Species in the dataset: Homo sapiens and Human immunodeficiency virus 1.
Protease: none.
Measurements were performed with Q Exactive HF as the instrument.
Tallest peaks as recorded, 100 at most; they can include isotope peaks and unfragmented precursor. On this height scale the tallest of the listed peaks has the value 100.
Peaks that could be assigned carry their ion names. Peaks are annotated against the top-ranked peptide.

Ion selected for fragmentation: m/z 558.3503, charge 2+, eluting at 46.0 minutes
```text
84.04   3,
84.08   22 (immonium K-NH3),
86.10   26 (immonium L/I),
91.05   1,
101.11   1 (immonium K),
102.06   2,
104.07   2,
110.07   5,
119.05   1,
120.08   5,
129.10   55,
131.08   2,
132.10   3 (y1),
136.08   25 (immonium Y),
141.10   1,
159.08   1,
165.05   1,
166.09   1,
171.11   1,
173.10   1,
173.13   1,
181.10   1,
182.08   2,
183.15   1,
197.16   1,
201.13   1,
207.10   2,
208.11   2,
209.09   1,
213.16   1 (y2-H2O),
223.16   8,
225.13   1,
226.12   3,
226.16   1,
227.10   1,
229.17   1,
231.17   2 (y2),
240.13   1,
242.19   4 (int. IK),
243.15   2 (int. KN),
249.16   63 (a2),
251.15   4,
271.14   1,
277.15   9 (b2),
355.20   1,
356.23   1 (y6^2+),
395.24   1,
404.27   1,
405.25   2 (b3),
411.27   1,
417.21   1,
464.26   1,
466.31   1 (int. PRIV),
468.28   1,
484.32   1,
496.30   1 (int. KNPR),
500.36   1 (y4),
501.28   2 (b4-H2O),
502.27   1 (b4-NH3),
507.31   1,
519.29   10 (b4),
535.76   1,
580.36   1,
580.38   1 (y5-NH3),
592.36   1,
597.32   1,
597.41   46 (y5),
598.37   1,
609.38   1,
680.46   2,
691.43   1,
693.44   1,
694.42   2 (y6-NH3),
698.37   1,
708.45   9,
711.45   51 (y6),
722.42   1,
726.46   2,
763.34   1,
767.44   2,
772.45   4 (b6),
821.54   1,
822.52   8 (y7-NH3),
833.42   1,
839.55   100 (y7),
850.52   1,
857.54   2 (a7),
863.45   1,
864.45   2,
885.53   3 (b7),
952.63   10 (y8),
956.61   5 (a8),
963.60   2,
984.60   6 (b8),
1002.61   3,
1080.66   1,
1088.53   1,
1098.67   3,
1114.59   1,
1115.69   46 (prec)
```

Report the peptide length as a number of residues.
9 residues.

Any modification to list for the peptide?
None.

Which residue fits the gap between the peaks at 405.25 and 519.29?
The peaks are 114.04 apart, matching asparagine (N) with residue mass 114.04.

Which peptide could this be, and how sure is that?
YIKNPRIVL [0.99]

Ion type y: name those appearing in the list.
y1, y2, y4, y5, y6, y7 and y8.

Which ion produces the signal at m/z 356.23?
For m/z 356.23, the assignment is y6^2+: the last 6 residues (NPRIVL), charge 2+.